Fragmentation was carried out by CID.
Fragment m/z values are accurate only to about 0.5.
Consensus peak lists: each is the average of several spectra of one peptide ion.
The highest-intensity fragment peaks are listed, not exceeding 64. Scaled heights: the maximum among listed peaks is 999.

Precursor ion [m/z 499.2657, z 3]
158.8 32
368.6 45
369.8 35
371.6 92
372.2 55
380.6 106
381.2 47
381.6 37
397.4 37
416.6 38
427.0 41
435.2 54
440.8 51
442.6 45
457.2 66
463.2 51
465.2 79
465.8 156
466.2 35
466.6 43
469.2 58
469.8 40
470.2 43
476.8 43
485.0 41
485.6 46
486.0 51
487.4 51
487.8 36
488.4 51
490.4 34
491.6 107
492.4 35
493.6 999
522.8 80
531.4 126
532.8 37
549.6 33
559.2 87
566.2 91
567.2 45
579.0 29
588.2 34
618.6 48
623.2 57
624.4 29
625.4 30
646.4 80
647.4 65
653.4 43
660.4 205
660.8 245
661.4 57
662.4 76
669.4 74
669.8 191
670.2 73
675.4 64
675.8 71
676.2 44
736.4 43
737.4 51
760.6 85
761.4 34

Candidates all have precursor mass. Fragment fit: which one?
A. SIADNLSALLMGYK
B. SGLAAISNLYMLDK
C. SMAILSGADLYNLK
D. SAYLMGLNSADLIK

Answer: D

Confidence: 99%
Matched peaks: y5 559.2; y6 646.4; y7 760.6; y7^2 380.6; y9^2 465.8; y10^2 531.4; y12^2 669.8; b4 435.2; b5 566.2; b6 623.2; b7 736.4; y7-H2O^2 371.6; y12-H2O^2 660.4; p-H2O^3 493.6; b5+i 567.2; y7+i 761.4